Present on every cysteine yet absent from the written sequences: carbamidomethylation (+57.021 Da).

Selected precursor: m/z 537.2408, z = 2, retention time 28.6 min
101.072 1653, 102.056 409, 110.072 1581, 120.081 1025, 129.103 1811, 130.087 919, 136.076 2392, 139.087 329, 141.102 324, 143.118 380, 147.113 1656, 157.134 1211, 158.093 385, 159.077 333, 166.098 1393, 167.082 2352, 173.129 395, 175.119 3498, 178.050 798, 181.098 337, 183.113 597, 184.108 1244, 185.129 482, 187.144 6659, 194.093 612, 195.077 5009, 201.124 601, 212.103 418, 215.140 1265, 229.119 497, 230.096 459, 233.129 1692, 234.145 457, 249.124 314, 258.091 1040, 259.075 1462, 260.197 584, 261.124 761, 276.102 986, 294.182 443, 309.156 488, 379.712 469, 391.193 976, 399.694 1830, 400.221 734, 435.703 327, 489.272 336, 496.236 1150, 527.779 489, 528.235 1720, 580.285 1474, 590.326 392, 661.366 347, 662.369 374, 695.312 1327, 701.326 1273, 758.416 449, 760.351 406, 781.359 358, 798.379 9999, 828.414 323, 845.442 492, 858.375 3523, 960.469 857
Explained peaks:
- y(1) +R, 175.12
- y(3) +TD, 391.19
- y(5) +YF, 701.33
- y(6) +P, 798.38
- y(6)^2+, 399.69
- b(2) +QM(ox), 276.10
- y(1)-NH3, 158.09
- y(4)-NH3^2+, 261.12
- y(6)-NH3, 781.36
- b(2)-CH4SO, 212.10
- b(2)-H2O, 258.09
- b(2)-NH3, 259.08
- b(3)-CH4SO, 309.16
- a(1), 101.07
- precursor-H2O^2+, 528.24
- imm(F), 120.08
- imm(Y), 136.08
Ranked matches:
1. QM(ox)PYFTDR (highly likely)
Intensity explained: 38% | Species: Mus musculus | Order taken from the database: Q1-M2, Y4-F5, T6-D7

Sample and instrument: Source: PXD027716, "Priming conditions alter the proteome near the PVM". Organism(s): Mus musculus. Experimental condition: strain: T. gondii ME49 expressing GFP and luciferase; material: bone marrow-derived dendritic cells; treatment: Toxoplasma gondii infection; time: 2 h post-infection. Digested with trypsin. The spectra come from Q Exactive HF, and fragmentation was by HCD.